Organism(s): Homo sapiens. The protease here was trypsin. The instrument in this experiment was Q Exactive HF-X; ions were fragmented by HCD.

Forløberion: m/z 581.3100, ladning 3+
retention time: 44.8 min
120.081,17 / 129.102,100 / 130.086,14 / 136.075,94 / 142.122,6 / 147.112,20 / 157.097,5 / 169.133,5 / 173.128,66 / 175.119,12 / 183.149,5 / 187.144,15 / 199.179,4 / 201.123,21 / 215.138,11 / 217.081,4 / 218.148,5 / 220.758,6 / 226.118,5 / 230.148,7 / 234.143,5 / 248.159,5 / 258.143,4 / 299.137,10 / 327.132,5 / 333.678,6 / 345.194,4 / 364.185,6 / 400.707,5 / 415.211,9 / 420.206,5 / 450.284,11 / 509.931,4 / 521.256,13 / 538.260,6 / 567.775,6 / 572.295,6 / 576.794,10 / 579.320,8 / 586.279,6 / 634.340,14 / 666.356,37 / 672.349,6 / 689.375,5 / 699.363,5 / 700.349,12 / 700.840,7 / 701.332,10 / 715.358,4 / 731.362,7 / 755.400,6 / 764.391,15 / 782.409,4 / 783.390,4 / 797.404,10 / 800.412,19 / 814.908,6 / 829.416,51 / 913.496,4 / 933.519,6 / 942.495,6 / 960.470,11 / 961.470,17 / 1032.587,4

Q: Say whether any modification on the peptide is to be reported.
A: Negative.

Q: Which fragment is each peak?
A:
ion	m/z
y1	147.112
y3	450.284
y4	579.320
y5	666.356
y5++	333.678
y6	829.416
y6++	415.211
y7	942.495
y11++	700.349
y12++	764.391
y12+++	509.931
y13++	814.908
b2	215.138
b6	672.349
b7	800.412
b7++	400.707
b8	913.496
y1-H2O	129.102
y1-NH3	130.086
y12-H2O++	755.400
b7-H2O	782.409
b7-NH3	783.390
a2	187.144
internal SE	217.081
internal TK	230.148
internal IYS	364.185
imm. F	120.081
imm. Y	136.075

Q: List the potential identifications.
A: LTKVDDQIYSEFRK (confidence 0.99)